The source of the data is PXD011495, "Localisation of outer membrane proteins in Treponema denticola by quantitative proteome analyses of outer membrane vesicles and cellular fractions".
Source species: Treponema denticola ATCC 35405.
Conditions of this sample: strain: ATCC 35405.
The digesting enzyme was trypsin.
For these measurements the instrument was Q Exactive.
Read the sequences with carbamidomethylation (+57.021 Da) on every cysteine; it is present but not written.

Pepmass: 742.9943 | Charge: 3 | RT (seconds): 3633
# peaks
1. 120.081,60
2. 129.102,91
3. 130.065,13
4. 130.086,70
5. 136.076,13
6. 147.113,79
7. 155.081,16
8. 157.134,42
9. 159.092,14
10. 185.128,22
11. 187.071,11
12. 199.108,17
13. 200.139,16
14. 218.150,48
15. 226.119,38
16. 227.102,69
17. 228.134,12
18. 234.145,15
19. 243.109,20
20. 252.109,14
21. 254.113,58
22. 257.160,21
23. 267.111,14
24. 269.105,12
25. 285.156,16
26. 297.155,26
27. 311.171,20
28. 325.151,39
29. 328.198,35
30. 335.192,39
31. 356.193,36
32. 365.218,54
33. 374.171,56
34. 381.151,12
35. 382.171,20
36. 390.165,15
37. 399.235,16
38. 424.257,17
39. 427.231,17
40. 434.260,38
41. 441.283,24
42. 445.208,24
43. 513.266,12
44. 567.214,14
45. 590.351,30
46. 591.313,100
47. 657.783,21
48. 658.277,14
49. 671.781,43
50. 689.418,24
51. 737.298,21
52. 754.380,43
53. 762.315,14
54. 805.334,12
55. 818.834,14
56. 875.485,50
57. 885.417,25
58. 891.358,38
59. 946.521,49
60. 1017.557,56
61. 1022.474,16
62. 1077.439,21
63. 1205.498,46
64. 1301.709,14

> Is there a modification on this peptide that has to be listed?
Yes, this peptide has cyclisation to pyroglutamate on the N-terminus.

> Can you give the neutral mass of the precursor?
The expression (m/z − 1.00728) × 3 evaluates to 2225.961 Da.

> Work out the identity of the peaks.
147.113 y1+, 218.150 y2+, 365.218 y3+, 591.313 y5+, 754.380 y6+, 885.417 y7+, 1022.474 y8+, 254.113 b3+, 325.151 b4+, 382.171 b5+, 762.315 b8+, 891.358 b9+, 1077.439 b10+, 1205.498 b11+, 671.781 b12++, 737.298 b13++, 818.834 b14++, 129.102 y1-H2O+, 130.086 y1-NH3+, 200.139 y2-H2O+, 155.081 a2+, 226.119 a3+, 297.155 a4+, 187.071 int(GE), 199.108 int(PE-CO), 227.102 int(PE), 252.109 int(NH), 267.111 int(HE), 269.105 int(HM), 374.171 int(PEF), 381.151 int(ENH), 390.165 int(YPE), 445.208 int(PEFA), 120.081 imm(F), 136.076 imm(Y), 159.092 imm(W)

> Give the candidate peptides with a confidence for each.
[Gln->pyro-Glu]-QAAAGENHEWQHMYPEFAK (prob. 0.99)

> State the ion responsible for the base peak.
At m/z 591.313: y5+, corresponding to the last 5 residues (PEFAK), charge 1+.

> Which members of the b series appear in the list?
b3, b4, b5, b8, b9, b10, b11, b12, b13 and b14.

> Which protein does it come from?
Rubrerythrin (TDE_0434, Q73QK9), residues 89 to 107.